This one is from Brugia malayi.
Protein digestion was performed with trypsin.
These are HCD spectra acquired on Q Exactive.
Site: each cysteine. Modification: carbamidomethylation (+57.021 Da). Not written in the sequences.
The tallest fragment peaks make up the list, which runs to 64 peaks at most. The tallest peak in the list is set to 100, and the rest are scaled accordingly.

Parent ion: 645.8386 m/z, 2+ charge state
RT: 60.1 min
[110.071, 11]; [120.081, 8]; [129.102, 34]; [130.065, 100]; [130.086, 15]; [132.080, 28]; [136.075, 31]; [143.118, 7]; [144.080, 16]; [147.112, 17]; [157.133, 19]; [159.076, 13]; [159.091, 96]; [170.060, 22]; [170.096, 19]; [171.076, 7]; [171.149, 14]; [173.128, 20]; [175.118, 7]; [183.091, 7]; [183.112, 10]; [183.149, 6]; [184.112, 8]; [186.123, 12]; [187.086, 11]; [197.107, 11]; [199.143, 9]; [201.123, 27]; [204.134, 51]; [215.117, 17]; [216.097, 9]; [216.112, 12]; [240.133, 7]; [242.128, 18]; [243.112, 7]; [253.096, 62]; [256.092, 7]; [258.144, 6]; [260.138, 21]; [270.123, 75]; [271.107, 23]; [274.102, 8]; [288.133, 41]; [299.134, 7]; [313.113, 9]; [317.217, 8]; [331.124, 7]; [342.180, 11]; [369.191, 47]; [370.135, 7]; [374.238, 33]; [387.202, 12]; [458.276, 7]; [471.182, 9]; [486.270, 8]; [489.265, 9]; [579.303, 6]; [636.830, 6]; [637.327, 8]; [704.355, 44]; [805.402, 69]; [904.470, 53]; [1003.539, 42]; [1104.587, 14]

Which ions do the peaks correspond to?
- y1-H2O+, 129.10
- y1-NH3+, 130.09
- y1+, 147.11
- internal TG, 159.08
- imm. W, 159.09
- internal VV-CO, 171.15
- internal TV-CO, 173.13
- internal TV-H2O, 183.11
- y2-H2O+, 186.12
- internal VV, 199.14
- internal TV, 201.12
- y2+, 204.13
- internal TGG, 216.10
- internal VTG-H2O, 240.13
- internal GTD-H2O, 256.09
- internal VTG, 258.14
- a2+, 260.14
- b2-H2O+, 270.12
- internal GTD, 274.10
- b2+, 288.13
- y3+, 317.22
- internal GGTD, 331.12
- b3-H2O+, 369.19
- y4+, 374.24
- b3+, 387.20
- a4+, 458.28
- b4+, 486.27
- y5+, 489.27
- precursor-H2O++, 636.83
- precursor-NH3++, 637.33
- y8+, 704.36
- y9+, 805.40
- y10+, 904.47
- y11+, 1003.54
- y12+, 1104.59

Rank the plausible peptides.
1) WTVVTGGTDGIGK	very high, 99%

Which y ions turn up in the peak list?
y1, y2, y3, y4, y5, y8, y9, y10, y11 and y12.

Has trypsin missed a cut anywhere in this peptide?
It has none.